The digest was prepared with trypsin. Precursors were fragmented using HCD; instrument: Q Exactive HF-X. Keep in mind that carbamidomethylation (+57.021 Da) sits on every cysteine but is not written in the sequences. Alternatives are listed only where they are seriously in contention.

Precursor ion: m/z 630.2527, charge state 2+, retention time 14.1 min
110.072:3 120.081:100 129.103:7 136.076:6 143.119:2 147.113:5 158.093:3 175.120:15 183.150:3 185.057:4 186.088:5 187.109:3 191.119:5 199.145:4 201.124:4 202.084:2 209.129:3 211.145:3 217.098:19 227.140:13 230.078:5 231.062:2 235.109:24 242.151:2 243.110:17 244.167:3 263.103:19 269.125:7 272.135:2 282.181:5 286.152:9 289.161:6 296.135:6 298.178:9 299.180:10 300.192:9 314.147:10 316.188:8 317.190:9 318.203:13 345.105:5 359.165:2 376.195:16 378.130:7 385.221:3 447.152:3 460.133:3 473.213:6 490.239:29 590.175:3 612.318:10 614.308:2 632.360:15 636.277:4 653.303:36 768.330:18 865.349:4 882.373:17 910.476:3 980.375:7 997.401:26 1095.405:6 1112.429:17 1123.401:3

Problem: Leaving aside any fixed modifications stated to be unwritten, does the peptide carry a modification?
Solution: Modifications to report: none.

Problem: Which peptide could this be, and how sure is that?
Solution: FDDNDYNSNR
Assignment confidence: near certain, 99%

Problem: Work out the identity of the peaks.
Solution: F immonium (120.081); Y immonium (136.076); y(1)-NH3 (158.093); y(1) (175.120); internal-NS (202.084); internal-DN (230.078); internal-DD (231.062); a(2) (235.109); b(2) (263.103); y(2)-NH3 (272.135); y(2) (289.161); internal-DDN (345.105); y(3)-NH3 (359.165); y(3) (376.195); b(3) (378.130); internal-DDND (460.133); y(4)-NH3 (473.213); y(4) (490.239); b(5)-NH3 (590.175); y(5)-NH3 (636.277); y(5) (653.303); y(6) (768.330); y(7)-NH3 (865.349); y(7) (882.373); y(8)-NH3 (980.375); y(8) (997.401); y(9)-NH3 (1095.405); y(9) (1112.429)

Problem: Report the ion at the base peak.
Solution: The annotation at m/z 120.081 is F immonium, which stands for the immonium ion of phenylalanine.

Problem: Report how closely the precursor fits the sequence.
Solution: The expected m/z is 630.2498, making the error +4.6 ppm.